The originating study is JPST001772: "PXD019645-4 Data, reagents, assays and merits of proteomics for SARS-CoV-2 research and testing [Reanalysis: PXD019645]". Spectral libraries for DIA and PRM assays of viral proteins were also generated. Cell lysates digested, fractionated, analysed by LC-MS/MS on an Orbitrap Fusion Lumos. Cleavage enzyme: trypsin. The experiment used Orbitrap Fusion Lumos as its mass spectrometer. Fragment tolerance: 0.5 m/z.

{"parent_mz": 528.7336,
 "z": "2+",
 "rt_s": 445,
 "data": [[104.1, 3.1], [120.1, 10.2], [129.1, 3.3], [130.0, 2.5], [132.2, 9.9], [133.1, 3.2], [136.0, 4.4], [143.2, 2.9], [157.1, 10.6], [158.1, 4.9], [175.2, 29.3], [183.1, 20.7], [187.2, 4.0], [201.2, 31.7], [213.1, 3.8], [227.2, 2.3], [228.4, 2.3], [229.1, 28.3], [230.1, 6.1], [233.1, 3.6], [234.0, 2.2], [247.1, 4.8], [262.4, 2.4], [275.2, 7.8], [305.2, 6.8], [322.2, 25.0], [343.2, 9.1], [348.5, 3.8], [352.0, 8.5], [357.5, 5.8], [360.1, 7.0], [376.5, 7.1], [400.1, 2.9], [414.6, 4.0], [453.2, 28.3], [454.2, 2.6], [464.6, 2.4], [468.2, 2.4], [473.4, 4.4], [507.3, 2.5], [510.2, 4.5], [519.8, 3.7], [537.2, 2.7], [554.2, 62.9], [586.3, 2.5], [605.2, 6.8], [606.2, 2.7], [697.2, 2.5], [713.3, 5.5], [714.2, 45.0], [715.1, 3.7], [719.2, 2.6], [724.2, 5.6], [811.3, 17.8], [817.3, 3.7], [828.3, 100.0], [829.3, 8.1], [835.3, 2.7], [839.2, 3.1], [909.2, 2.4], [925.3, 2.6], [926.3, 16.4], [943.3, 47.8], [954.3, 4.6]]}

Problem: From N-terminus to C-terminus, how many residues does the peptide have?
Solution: 8 residues in total.

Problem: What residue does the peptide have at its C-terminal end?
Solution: Arginine [R].

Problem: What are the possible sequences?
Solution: {"LDNC[Carbamidomethyl]TMFR": 0.99}

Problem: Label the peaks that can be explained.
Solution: 828.3: y6, 554.2: y4, 943.3: y7, 714.2: y5, 201.2: a2, 175.2: y1, 229.1: b2, 453.2: y3, 322.2: y2, 811.3: y6-NH3, 926.3: y7-NH3, 157.1: y1-H2O, 120.1: immonium F, 343.2: b3, 829.3: y6 M+1, 305.2: y2-NH3, 414.6: y6^2, 715.1: y5 M+1, 104.1: immonium M, 537.2: y4-NH3, 925.3: y7-H2O, 454.2: y3 M+1, 586.3: b5-H2O, 697.2: y5-NH3

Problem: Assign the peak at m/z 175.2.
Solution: You are looking at y1 at m/z 175.2, which corresponds to the last residue (R), charge 1+.

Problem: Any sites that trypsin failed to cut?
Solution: None were missed.